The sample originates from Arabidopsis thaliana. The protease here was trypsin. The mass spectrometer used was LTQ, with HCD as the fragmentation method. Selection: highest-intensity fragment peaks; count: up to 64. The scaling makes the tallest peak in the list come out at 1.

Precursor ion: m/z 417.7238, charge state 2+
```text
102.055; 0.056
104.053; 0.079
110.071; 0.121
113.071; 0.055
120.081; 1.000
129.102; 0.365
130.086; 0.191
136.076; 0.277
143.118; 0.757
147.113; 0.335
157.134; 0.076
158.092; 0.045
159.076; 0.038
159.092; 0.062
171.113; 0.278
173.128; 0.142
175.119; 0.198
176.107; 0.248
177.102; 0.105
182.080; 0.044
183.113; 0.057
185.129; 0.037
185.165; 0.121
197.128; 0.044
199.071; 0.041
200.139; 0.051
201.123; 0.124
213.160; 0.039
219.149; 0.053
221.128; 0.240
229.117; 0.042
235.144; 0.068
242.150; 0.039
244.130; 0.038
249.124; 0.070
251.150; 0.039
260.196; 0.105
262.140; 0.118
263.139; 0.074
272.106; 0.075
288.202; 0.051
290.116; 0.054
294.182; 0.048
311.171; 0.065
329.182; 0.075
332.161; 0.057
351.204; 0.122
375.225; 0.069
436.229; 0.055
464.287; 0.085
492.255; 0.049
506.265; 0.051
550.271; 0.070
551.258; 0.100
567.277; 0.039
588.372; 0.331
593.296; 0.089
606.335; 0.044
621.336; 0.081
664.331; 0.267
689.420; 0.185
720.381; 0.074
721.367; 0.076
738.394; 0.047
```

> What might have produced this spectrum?
GLASMLDK (0.99)

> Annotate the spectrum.
mz,ion
143.12,a2
129.10,y1-H2O
147.11,y1
171.11,b2
664.33,y6
130.09,y1-NH3
262.14,y2
593.30,y5
104.05,imm M
272.11,int. ASM-H2O
329.18,b4
375.23,y3
311.17,b4-H2O
290.12,int. ASM
506.27,y4
242.15,b3
244.13,y2-H2O

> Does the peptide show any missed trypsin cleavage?
It has none.

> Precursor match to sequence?
Computed m/z 417.7231, giving +1.6 ppm error.